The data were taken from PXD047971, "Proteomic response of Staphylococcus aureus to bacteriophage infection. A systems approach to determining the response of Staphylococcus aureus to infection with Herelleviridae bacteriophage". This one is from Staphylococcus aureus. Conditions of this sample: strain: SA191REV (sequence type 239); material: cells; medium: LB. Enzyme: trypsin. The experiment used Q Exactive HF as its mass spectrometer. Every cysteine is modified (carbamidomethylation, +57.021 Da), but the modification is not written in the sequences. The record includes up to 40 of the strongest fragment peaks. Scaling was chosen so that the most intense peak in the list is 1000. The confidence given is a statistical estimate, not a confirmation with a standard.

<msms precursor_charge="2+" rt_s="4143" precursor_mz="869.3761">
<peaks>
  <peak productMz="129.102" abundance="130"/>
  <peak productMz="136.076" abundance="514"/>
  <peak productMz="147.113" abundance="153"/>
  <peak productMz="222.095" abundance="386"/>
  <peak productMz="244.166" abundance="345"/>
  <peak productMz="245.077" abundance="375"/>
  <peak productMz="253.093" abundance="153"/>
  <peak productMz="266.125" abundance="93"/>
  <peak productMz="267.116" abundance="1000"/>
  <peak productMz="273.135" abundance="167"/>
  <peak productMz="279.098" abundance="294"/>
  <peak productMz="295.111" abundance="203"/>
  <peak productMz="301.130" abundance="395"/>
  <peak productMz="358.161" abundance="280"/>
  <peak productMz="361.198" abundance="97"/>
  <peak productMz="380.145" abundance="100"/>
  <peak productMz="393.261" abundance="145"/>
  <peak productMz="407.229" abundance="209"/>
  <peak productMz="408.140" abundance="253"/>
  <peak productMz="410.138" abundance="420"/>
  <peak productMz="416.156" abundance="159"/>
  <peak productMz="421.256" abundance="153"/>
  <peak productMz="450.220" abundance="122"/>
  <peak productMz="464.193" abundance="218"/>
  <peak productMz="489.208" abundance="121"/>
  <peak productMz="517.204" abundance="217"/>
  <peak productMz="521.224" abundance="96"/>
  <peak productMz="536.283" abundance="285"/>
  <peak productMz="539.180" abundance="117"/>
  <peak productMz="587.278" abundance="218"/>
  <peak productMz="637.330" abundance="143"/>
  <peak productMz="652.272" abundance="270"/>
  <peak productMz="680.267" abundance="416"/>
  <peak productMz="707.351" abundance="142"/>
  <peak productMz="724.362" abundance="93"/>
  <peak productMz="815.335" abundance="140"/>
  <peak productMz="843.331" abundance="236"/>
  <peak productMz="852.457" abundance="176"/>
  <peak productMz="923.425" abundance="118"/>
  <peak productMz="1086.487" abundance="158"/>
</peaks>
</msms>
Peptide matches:
1. MYDELYTDYHYPK | very strong
Calculated monoisotopic mass: 1736.7392 Da | Precursor error: -0.9 ppm | Explained intensity: 67% | Cleavages seen: 9 of 12 | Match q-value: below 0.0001 | Residues whose order the peaks leave open: M1-Y2, T7-D8, Y9-H10
Explained peaks: 267.116 a2, 136.076 imm. Y, 410.138 b3, 301.130 int YH, 245.077 int DE, 244.166 y2, 279.098 int YD, 358.161 int DEL, 408.140 int YDE, 464.193 int YHY, 517.204 int TDYH, 407.229 y3, 295.111 b2, 273.135 int YH-CO, 416.156 int DYH, 1086.487 y8, 147.113 y1, 707.351 y5, 815.335 b6, 129.102 y1-H2O, 923.425 y7, 539.180 b4, 380.145 int YTD, 521.224 int YDEL